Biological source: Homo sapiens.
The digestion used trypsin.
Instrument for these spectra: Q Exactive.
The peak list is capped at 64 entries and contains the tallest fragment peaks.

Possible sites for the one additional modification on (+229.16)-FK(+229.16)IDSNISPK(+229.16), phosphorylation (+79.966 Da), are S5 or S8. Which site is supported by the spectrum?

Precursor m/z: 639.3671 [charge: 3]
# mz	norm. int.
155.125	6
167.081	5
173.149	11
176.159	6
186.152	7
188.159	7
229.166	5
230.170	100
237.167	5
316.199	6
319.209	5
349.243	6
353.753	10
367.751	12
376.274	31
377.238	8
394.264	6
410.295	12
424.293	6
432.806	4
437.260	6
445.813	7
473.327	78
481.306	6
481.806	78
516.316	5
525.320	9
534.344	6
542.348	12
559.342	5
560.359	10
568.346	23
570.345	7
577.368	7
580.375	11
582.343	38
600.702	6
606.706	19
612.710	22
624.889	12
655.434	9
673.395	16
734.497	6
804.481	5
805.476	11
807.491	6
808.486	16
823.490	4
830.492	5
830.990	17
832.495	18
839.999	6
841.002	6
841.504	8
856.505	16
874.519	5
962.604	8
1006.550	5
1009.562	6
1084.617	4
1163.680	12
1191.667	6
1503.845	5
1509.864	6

site: S8 | peptide: (+229.16)-FK(+229.16)IDSNIS(+79.97)PK(+229.16). Agreement with b5²⁺ at 525.320, b6²⁺ at 582.343 and b6 at 1163.680 is found for S8 but not for S5.

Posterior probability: 0.99
Assigned peaks: 230.170 (cleaved tag); 237.167 (y2²⁺); 349.243 (a1); 367.751 (b2²⁺); 376.274 (y1); 377.238 (b1); 424.293 (b3²⁺); 473.327 (y2); 481.806 (b4²⁺); 516.316 (b5-H2O²⁺); 525.320 (b5²⁺); 542.348 (y3-H3PO4); 582.343 (b6²⁺); 606.706 (precursor-H3PO4³⁺); 655.434 (y4-H3PO4); 673.395 (b8-H3PO4²⁺); 734.497 (b2); 856.505 (y6-H3PO4); 962.604 (b4); 1084.617 (y8-H3PO4); 1163.680 (b6)